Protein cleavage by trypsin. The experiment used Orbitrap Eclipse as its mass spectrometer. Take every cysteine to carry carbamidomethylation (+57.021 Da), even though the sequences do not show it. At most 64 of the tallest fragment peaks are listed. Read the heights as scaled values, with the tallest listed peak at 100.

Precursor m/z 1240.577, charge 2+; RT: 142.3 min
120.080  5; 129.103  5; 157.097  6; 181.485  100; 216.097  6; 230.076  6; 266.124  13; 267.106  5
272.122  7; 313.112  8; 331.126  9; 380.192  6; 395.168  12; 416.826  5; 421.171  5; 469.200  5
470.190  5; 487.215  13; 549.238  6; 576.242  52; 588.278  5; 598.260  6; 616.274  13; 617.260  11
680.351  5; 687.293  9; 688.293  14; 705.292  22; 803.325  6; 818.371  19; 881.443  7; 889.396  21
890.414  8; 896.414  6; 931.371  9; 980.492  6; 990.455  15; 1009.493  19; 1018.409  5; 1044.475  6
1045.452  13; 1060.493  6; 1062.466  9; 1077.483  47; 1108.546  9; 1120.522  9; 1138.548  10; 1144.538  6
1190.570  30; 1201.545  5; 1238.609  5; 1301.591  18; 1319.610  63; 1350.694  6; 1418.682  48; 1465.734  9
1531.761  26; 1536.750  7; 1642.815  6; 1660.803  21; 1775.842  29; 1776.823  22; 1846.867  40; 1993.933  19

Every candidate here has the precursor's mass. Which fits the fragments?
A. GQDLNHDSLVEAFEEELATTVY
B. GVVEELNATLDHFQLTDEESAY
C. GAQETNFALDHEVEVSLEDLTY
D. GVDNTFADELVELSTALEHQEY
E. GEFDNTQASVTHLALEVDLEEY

Best fit: D

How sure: 0.99
Fragment assignments: y4 576.24, y5 705.29, y6 818.37, y7 889.40, y8 990.46, y9 1077.48, y10 1190.57, y11 1319.61, y12 1418.68, y13 1531.76, y14 1660.80, y16 1846.87, y17 1993.93, b2 157.10, b3 272.12, b5 487.22, b10 1062.47, b17 1775.84, y3-H2O 421.17, y11-H2O 1301.59, y14-H2O 1642.82, b5-H2O 469.20, b5-NH3 470.19, b6-H2O 616.27, b6-NH3 617.26, b7-NH3 688.29, b8-NH3 803.33, b9-H2O 931.37, b10-H2O 1044.48, b10-NH3 1045.45, a2 129.10, int(NT) 216.10, int(DN) 230.08, int(HQ) 266.12, int(DNT-H2O) 313.11, int(DNT) 331.13, int(LEH) 380.19, int(EHQ) 395.17, immonium F 120.08